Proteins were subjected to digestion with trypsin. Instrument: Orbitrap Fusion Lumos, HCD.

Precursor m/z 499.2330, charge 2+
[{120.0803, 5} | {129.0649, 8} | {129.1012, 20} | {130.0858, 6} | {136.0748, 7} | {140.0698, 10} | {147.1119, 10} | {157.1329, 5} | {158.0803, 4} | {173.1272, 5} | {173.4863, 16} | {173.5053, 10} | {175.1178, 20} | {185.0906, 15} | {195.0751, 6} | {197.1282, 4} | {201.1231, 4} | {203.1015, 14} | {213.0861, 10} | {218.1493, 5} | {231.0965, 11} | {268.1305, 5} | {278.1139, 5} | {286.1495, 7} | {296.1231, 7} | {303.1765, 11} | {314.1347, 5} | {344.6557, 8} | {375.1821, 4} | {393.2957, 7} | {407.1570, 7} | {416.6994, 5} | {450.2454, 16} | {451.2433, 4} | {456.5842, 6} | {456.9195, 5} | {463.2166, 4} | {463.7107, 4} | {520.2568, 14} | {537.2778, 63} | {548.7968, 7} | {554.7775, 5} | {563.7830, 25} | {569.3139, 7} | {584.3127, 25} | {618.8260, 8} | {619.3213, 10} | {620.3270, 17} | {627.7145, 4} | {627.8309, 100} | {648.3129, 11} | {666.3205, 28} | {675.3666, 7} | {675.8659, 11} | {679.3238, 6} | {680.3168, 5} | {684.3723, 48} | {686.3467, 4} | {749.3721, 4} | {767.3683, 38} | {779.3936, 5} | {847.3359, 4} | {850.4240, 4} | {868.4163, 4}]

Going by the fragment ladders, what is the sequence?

The 2+ precursor at m/z 499.2330 corresponds to a neutral mass of 996.451 Da.

y series | from C-terminus | start H2O + H+ (19.018):
y1 175.1178: +156.1000 = R
y2 303.1765: +128.0587 = Q
y3 450.2454: +147.0689 = F
y4 537.2778: +87.0324 = S
y5 666.3205: +129.0427 = E
y6 767.3683: +101.0478 = T
y7 868.4163: +101.0480 = T
Intact peptide (MH+) less the final y ion: 129.04 = E

ETTESFQR matches; calculated mass 996.451 Da.

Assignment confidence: high
Fragment matches: 175.1178 = y1 +R; 303.1765 = y2 +Q; 450.2454 = y3 +F; 537.2778 = y4 +S; 666.3205 = y5 +E; 767.3683 = y6 +T; 868.4163 = y7 +T; 231.0965 = b2 +ET; 286.1495 = y2-NH3; 648.3129 = y5-H2O; 375.1821 = y6-H2O++; 213.0861 = b2-H2O; 314.1347 = b3-H2O; 203.1015 = a2; 120.0803 = Imm-F